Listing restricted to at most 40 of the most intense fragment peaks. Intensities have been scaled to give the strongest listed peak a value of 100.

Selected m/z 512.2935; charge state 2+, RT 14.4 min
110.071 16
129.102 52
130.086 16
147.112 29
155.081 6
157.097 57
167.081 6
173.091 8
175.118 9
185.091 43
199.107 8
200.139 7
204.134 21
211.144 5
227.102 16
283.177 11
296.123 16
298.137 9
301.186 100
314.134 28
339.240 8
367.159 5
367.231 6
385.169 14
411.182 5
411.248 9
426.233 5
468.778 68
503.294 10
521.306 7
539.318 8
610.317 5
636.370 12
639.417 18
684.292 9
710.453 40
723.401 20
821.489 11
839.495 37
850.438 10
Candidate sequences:
1) SPEAKPLPGK - firm
Mods: none
Precursor error: -3.5 ppm
Bonds covered: 8 of 9
From protein: 28S rRNA (cytosine(4447)-C(5))-methyltransferase (NOP2, P46087)
Residues: 67-76
Organism: Homo sapiens
Interpreted peaks: 301.186 = y3+ | 468.778 = y9++ | 157.097 = a2+ | 129.102 = y1-H2O+ | 185.091 = b2+ | 710.453 = y7+ | 839.495 = y8+ | 147.112 = y1+ | 314.134 = b3+ | 204.134 = y2+ | 723.401 = b7+ | 639.417 = y6+ | 227.102 = PE internal | 296.123 = b3-H2O+ | 130.086 = y1-NH3+ | 385.169 = b4+ | 636.370 = PEAKPL internal | 283.177 = y3-H2O+ | 821.489 = y8-H2O+ | 503.294 = prec-H2O++ | 298.137 = PEA internal | 411.248 = y8-H2O++ | 199.107 = PE-CO internal | 339.240 = KPL internal | 200.139 = AK internal | 155.081 = PG internal | 167.081 = b2-H2O+ | 426.233 = PEAK internal | 610.317 = b6+ | 211.144 = PL internal | 367.159 = b4-H2O+

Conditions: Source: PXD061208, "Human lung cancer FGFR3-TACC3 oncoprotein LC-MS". Sample: Homo sapiens. Proteolysis: trypsin. Run on Orbitrap Exploris 480, fragmented with HCD.